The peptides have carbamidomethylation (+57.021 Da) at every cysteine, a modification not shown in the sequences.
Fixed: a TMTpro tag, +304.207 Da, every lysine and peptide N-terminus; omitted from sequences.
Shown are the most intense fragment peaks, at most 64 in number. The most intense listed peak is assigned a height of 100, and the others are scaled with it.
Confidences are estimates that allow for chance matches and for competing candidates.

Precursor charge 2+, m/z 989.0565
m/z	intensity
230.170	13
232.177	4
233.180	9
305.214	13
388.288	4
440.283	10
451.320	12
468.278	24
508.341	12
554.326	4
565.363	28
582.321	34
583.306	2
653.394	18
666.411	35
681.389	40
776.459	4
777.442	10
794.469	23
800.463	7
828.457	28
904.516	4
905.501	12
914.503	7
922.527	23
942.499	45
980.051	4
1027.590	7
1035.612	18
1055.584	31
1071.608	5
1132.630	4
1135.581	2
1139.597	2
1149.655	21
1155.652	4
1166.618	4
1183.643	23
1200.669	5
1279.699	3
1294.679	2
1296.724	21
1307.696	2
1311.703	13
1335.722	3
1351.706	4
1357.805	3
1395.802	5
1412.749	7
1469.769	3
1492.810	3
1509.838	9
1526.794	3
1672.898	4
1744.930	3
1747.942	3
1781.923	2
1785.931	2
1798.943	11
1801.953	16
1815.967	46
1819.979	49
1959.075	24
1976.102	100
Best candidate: YNVFNLQQTGGK
Confidence: confident, 99%
Modifications: only the fixed ones
Precursor mass error: +0.4 ppm
Bonds covered: 11 of 11
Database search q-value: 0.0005
Peak identities:
| m/z | ion |
|---|---|
| 942.50 | b5 |
| 681.39 | b3 |
| 666.41 | y4 |
| 582.32 | b2 |
| 1055.58 | b6 |
| 828.46 | b4 |
| 565.36 | y3 |
| 468.28 | b1 |
| 794.47 | y5 |
| 1183.64 | b7 |
| 922.53 | y6 |
| 1149.66 | y8 |
| 1296.72 | y9 |
| 653.39 | a3 |
| 1035.61 | y7 |
| 1311.70 | b8 |
| 305.21 | tag ion |
| 905.50 | y6-NH3 |
| 451.32 | y1 |
| 508.34 | y2 |
| 777.44 | y5-NH3 |
| 440.28 | a1 |
| 1509.84 | y11 |
| 1412.75 | b9 |
| 800.46 | a4 |
| 1027.59 | a6 |
| 914.50 | a5 |
| 1395.80 | y10 |
| 554.33 | a2 |
| 776.46 | y5-H2O |
| 980.05 | parent-H2O++ |
| 904.52 | y6-H2O |
| 1166.62 | b7-NH3 |
| 1132.63 | y8-NH3 |
| 1155.65 | a7 |
| 1469.77 | b10 |
| 1279.70 | y9-NH3 |
| 1492.81 | y11-NH3 |
| 1526.79 | b11 |
| 1294.68 | b8-NH3 |

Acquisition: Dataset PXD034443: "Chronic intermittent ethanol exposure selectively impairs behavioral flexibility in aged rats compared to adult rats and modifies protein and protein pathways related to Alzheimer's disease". In terms of species, the sample is from Rattus norvegicus. Conditions of this sample: material: hippocampus; time: aged (70 weeks old at start); tmt mix: ethanol gavage and water gavage rats; fraction: 5. Protein cleavage by trypsin. Mass spectrometer: Q Exactive HF.